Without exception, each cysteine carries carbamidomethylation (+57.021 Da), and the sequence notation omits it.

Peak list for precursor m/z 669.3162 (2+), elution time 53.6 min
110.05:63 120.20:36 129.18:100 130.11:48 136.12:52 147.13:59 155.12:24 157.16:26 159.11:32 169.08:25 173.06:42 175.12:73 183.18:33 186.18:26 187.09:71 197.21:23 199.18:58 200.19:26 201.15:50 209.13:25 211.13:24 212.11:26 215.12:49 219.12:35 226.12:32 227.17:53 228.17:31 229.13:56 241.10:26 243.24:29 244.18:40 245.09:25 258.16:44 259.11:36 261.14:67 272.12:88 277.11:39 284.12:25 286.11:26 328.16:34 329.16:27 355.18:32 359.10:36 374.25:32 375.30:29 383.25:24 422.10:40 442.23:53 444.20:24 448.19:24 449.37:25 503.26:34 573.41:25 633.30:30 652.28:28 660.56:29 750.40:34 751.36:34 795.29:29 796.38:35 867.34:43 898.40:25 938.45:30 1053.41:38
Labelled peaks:
147.13	y1
261.14	y2
374.25	y3
503.26	y4
795.29	y6
173.06	b2
286.11	b3
129.18	y1-H2O
243.24	y2-H2O
155.12	b2-H2O
383.25	b4-H2O
258.16	a3
444.20	a5
660.56	p-H2O(2+)
136.12	immonium Y
Peptide: GDIDAAYEEINK (confidence 99%)
Mods: none
Theoretical neutral mass: 1336.6147 Da
Error: +2.4 ppm
Bonds covered: 7 of 11

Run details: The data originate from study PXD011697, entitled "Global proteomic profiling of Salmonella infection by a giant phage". Material from Salmonella phage SPN3US was analysed. Experimental condition: material: cells; medium: M9CA medium with glucose. Proteins were proteolysed with trypsin. Source instrument: Orbitrap Fusion Lumos. MS2 resolution: low (0.5 m/z tolerance).